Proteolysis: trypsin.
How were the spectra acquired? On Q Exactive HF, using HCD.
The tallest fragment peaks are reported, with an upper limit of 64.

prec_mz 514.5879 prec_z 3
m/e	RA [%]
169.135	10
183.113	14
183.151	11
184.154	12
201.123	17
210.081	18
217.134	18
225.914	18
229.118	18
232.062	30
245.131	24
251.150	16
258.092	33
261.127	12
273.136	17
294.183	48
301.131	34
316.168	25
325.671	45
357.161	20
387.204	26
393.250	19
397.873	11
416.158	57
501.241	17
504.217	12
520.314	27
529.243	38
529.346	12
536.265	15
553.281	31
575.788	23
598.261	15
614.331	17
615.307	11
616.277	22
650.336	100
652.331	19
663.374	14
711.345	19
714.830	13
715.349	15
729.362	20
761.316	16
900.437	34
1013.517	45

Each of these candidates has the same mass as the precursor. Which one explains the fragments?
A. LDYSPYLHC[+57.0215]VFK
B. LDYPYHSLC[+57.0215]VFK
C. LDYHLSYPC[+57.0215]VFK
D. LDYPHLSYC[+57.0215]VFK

C - LDYHLSYPC[+57.0215]VFK.

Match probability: 99%
Assigned peaks: [(650.336, "y(5)"), (416.158, "internal DYH"), (294.183, "y(2)"), (325.671, "y(5)++"), (1013.517, "y(8)"), (529.243, "b(4)"), (301.131, "internal YH"), (900.437, "y(7)"), (258.092, "internal PC[+57.0215]"), (553.281, "y(4)"), (575.788, "y(9)++"), (729.362, "b(6)"), (357.161, "internal PC[+57.0215]V"), (711.345, "b(6)-H2O"), (393.250, "y(3)"), (229.118, "b(2)"), (273.136, "internal YH-CO"), (201.123, "a(2)"), (251.150, "internal HL"), (714.830, "y(11)++"), (261.127, "internal YP")]